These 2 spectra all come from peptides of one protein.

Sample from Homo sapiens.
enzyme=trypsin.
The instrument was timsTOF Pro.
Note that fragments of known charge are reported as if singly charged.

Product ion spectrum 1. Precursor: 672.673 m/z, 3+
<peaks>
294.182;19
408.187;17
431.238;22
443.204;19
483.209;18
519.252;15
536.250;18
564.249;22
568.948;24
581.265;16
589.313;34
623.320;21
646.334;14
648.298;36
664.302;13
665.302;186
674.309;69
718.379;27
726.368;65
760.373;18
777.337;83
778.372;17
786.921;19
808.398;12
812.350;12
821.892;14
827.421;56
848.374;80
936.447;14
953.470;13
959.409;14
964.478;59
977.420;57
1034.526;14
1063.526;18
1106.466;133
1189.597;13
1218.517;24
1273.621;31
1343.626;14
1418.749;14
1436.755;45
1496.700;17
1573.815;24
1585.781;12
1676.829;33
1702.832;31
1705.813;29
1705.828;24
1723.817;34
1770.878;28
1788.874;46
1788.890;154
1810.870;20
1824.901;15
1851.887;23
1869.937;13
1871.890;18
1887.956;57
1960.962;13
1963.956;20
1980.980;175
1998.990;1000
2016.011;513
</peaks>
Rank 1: QVSEHTLGTVHTHSAHFK
Est. probability: 0.99
Alternatives: -
Fragment ions:
m/z 294.182: y2
m/z 431.238: y3
m/z 589.313: y5
m/z 726.368: y6
m/z 827.421: y7
m/z 964.478: y8
m/z 1063.526: y9
m/z 718.379: y13^2
m/z 1788.874: y16
m/z 1887.956: y17
m/z 581.265: b5
m/z 953.470: b9
m/z 1189.597: b11
m/z 1585.781: b15
m/z 1770.878: y16-H2O
m/z 1869.937: y17-H2O
m/z 564.249: b5-NH3
m/z 664.302: b6-H2O
m/z 778.372: b7-NH3
m/z 936.447: b9-NH3
m/z 1034.526: b10-H2O
m/z 1273.621: b12-NH3
m/z 1496.700: b14-H2O
m/z 1705.813: b16-NH3
m/z 1851.887: b17-H2O
m/z 2016.011: precursor

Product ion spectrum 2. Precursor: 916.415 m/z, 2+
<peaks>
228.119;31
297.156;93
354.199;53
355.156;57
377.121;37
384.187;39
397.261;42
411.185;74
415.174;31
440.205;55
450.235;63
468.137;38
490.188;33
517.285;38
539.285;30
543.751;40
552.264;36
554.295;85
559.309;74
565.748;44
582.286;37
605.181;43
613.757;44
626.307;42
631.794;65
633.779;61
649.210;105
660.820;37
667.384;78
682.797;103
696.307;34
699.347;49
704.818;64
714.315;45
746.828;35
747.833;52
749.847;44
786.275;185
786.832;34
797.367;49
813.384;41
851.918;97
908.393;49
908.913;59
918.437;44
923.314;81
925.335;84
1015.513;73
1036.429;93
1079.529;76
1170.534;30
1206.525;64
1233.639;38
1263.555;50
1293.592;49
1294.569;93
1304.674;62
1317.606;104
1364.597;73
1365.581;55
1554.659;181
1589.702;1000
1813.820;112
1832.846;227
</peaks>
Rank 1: ELPQASGLLHHC[Carbamidomethyl]C[Carbamidomethyl]FY
Est. probability: 0.99
Alternatives: -
Fragment ions:
m/z 649.210: y4
m/z 786.275: y5
m/z 923.314: y6
m/z 1036.429: y7
m/z 1206.525: y9
m/z 1364.597: y11
m/z 682.797: y11^2
m/z 746.828: y12^2
m/z 1589.702: y13
m/z 539.285: b5
m/z 626.307: b6
m/z 786.832: y13-NH3^2
m/z 450.235: b4-H2O
m/z 297.156: internal PQA
m/z 384.187: internal PQAS
m/z 468.137: internal C[Carbamidomethyl]C[Carbamidomethyl]F
m/z 554.295: internal PQASGL

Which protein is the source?
Amine oxidase [copper-containing] 3 (AOC3, Q16853).

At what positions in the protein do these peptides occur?
ELPQASGLLHHCCFY (187-201), QVSEHTLGTVHTHSAHFK (510-527).

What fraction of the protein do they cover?
The coverage comes to 33 of 763 residues, or 4%.